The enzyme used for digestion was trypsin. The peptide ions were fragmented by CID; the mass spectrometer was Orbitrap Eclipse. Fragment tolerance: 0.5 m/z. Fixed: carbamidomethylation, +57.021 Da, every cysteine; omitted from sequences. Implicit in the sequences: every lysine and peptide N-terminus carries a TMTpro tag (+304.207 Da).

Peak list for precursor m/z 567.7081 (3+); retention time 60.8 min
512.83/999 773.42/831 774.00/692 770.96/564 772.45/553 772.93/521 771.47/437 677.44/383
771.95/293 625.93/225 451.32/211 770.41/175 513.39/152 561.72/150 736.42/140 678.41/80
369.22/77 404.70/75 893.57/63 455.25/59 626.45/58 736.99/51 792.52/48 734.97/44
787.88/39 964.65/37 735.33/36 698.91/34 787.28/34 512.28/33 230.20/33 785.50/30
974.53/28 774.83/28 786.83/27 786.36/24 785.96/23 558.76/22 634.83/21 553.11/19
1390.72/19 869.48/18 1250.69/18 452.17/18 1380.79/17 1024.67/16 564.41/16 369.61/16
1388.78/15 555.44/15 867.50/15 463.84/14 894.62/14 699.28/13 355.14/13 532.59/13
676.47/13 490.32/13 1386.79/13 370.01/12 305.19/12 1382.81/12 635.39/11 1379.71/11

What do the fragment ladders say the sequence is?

Neutral mass 1700.102 Da (precursor m/z 567.7081, 3+).

y series, read from the C-terminus, starting from water plus a proton (19.018):
y1 451.32: +432.30 = K(+304.21)
y3 677.44: +226.12 = a gap (could be E + P, or L/I + L/I, in either order)
y4 792.52: +115.08 = D
y5 893.57: +101.05 = T
y6 964.65: +71.08 = A
Remaining mass between the last y ion and MH+: 736.46 = K(+304.21) with the terminal +304.21

So far the sequence reads KATD[gap 226.12]K, with masses in place of the unread parts.

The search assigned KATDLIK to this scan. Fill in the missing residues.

226.12 Da is LI, whose residues add up to 226.168.
Total: 1700.102 Da calculated, 1700.102 Da from the precursor.

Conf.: near certain, 99%
Assigned peaks:
* 369.22 = b1^2
* 404.70 = b2^2
* 451.32 = y1
* 452.17 = y1 isotope
* 455.25 = b3^2
* 512.83 = b4^2
* 561.72 = precursor-H2O^3
* 625.93 = b6^2
* 677.44 = y3
* 678.41 = y3 isotope
* 792.52 = y4
* 893.57 = y5
* 894.62 = y5 isotope
* 964.65 = y6
* 1024.67 = b4